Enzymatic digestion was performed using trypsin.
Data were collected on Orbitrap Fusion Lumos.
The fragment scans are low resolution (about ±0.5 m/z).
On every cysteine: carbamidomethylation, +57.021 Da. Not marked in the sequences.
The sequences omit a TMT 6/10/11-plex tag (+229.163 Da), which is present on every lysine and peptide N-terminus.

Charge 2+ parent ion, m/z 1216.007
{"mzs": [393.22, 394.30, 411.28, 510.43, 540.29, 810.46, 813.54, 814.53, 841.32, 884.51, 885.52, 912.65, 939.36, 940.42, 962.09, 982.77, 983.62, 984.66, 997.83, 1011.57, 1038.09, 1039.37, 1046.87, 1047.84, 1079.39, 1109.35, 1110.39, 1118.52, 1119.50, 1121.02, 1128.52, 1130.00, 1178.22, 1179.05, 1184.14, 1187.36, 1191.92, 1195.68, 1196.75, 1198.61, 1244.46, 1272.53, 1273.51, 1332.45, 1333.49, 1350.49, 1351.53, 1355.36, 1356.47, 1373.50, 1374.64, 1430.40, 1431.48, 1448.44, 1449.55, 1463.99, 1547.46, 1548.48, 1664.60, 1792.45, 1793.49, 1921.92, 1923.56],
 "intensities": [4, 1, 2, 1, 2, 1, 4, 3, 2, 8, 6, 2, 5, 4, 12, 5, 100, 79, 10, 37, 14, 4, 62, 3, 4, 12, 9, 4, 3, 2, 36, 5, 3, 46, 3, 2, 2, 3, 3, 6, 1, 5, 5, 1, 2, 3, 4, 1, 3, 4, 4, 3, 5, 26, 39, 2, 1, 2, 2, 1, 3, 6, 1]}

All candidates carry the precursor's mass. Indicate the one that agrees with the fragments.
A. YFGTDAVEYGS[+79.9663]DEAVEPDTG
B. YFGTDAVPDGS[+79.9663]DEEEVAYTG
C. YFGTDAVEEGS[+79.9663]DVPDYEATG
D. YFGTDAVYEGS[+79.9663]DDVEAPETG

B; YFGTDAVPDGS[+79.9663]DEEEVAYTG. Matches among the b and y ions: 8 for A, 14 for B, 7 for C and 8 for D.

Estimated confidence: near certain
Labelled peaks:
- b7, 983.62
- b7 iso1, 984.66
- y10, 1179.05
- y14-H3PO4, 1449.55
- y13, 1448.44
- b6, 884.51
- b15, 1921.92
- b6 iso1, 885.52
- y12, 1351.53
- b5, 813.54
- b9, 1195.68
- y13-H2O, 1430.40
- y13-H3PO4, 1350.49
- b5 iso1, 814.53
- b9 iso1, 1196.75
- y12-H2O, 1333.49
- y4, 411.28
- b2, 540.29
- y5, 510.43